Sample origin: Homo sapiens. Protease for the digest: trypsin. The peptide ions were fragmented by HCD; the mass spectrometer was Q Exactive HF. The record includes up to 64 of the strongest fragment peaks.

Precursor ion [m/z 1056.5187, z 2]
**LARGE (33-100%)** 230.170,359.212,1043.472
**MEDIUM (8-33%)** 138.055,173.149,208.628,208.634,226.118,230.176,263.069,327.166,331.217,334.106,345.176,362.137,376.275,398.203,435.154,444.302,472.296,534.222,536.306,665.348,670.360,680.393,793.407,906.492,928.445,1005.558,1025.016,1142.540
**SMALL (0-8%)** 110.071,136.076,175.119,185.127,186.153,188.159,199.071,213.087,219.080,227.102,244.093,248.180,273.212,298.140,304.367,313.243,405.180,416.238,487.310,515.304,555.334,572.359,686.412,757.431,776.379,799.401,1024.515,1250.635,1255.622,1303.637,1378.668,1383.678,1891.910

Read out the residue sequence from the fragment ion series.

The uncharged mass of the precursor at m/z 1056.5187 (2+) is 2111.023 Da.

Take water plus a proton (19.018) as the start and read the y series from the C-terminus:
y1 376.275: +357.257 = K(+229.16)
y2 536.306: +160.031 = C(+57.02)
y3 665.348: +129.042 = E
y4 793.407: +128.059 = Q
y5 906.492: +113.085 = L/I
y6 1005.558: +99.066 = V
y? 1378.668: +373.110 = an open gap
Last y ion to whole peptide (MH+): 733.36 = an open gap

From a start of one proton (1.007), the b ions read from the N-terminal end:
b1 359.212: +358.205 = E with the terminal +229.16
b2 472.296: +113.084 = L/I

Between the cleavages of b 472.296 and y 1378.668, by the precursor mass: 262.07 = a gap that fits D + M(+15.99), or M + M (order open)

Combined: [TMT6plex]-EL<gap 262.07><gap 373.110>VLQEC[Carbamidomethyl]K[TMT6plex]. These steps give only the mass of each gap. Read L as L or I.

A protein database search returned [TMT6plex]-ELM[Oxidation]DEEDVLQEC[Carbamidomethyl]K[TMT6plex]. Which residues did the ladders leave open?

262.07 = M[Oxidation]D (calculated 262.062)
373.110 = EED (calculated 373.112)
The peptide's calculated mass is 2111.017 Da.

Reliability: 0.99
Ions assigned: 376.275 y1; 536.306 y2; 665.348 y3; 793.407 y4; 906.492 y5; 1005.558 y6; 1378.668 y9; 359.212 b1; 472.296 b2; 776.379 y4-NH3; 555.334 b3-CH4SO; 670.360 b4-CH4SO; 799.401 b5-CH4SO; 928.445 b6-CH4SO; 1043.472 b7-CH4SO; 1142.540 b8-CH4SO; 1255.622 b9-CH4SO; 1383.678 b10-CH4SO; 331.217 a1; 444.302 a2; 1024.515 precursor-CH4SO++; 230.170 tag ion; 1025.016 precursor-CH4SO++ M+1